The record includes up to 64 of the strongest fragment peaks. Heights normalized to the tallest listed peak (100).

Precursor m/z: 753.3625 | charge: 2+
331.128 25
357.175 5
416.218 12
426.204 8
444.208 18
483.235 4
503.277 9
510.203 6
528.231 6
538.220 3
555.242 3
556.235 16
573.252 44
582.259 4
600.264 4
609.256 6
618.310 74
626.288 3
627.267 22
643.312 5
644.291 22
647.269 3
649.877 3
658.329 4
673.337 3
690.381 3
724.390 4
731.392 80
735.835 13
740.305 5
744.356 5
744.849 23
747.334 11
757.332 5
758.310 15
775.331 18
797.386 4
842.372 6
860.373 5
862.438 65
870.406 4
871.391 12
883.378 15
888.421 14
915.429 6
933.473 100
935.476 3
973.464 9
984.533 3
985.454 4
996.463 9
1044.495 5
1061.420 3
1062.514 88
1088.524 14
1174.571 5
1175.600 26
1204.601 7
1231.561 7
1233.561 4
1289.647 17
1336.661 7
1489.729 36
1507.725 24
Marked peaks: 933.473 [y(9)]; 1062.514 [y(10)]; 731.392 [y(7)]; 618.310 [y(6)]; 862.438 [y(8)]; 573.252 [b(5)]; 1175.600 [y(11)]; 331.128 [b(3)]; 744.849 [precursor-NH3++]; 644.291 [b(6)]; 627.267 [b(6)-NH3]; 444.208 [b(4)]; 775.331 [b(7)]; 1289.647 [y(12)]; 758.310 [b(7)-NH3]; 888.421 [b(8)]; 871.391 [b(8)-NH3]; 416.218 [a(4)]; 747.334 [a(7)]; 503.277 [y(5)]; 426.204 [b(4)-H2O]; 1044.495 [y(10)-H2O]; 357.175 [NLE internal]; 744.356 [precursor-H2O++]; 870.406 [b(8)-H2O]; 555.242 [b(5)-H2O]; 626.288 [b(6)-H2O]
Likeliest peptide: TDNLEAMLN[+0.9840]GGLEK
Match confidence: very strong, 98%
Modified residues: deamidation on N9
Formula: C62H104N16O25S
Theoretical neutral mass: 1504.7079 Da
Mass error: +1.7 ppm
Intensity explained: 73%

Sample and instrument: Organism(s): Phytophthora nicotianae. Conditions of this sample: material: zoospore cell body membrane fraction; time: zoospore stage; medium: V8 liquid medium, then 2% water agar for 7 days, zoospores released in water; extract: membrane-enriched (Mem-PER), SDS-PAGE gel band in-gel tryptic digest. The proteins underwent trypsin digestion. The peptides were measured on timsTOF Pro.